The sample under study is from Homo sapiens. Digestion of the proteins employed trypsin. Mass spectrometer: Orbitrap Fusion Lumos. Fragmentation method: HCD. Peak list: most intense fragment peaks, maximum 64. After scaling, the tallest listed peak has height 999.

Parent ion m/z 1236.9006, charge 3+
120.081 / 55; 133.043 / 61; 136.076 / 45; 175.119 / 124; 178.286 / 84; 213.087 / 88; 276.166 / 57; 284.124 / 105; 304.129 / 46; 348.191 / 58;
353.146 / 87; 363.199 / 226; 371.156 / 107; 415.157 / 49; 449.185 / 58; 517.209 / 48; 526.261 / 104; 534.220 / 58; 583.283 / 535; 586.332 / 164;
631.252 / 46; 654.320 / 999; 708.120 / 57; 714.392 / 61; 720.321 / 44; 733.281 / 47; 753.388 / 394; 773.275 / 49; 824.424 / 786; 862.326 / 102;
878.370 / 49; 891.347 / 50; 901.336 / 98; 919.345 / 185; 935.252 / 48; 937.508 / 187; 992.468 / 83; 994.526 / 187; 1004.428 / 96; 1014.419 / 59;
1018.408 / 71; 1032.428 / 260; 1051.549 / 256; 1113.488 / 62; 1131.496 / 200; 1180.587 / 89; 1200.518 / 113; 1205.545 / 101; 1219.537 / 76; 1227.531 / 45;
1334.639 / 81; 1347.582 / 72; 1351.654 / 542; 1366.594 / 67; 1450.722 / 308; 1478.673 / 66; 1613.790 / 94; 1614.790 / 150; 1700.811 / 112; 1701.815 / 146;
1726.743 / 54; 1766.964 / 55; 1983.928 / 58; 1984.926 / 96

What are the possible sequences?
IGESEDC[+57.0215]AGIVSFLC[+57.0215]SPDASYVNGENIAVAGYSTR [99%]

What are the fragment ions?
ion	m/z
y1	175.119
y2	276.166
y3	363.199
y4	526.261
y5	583.283
y6	654.320
y7	753.388
y8	824.424
y9	937.508
y10	1051.549
y11	1180.587
y13	1351.654
y14	1450.722
y15	1613.790
y16	1700.811
y19	1983.928
y19^2	992.468
b6	631.252
b8	862.326
b9	919.345
b10	1032.428
b11	1131.496
b14	1478.673
y13-17	1334.639
b7-18	773.275
b9-18	901.336
b10-18	1014.419
b11-18	1113.488
b12-18	1200.518
b13-18	1347.582
a9	891.347
a10	1004.428
internal PD	213.087
internal PDA	284.124
internal SFL	348.191
internal SPDA	371.156
internal NGEN	415.157
internal PDASY	534.220
imm F	120.081
imm C(cam)	133.043
imm Y	136.076
y15 iso1	1614.790
y16 iso1	1701.815
y19 iso1	1984.926

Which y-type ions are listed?
y1, y2, y3, y4, y5, y6, y7, y8, y9, y10, y11, y13, y14, y15, y16 and y19.

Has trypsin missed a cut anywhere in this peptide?
No site was missed.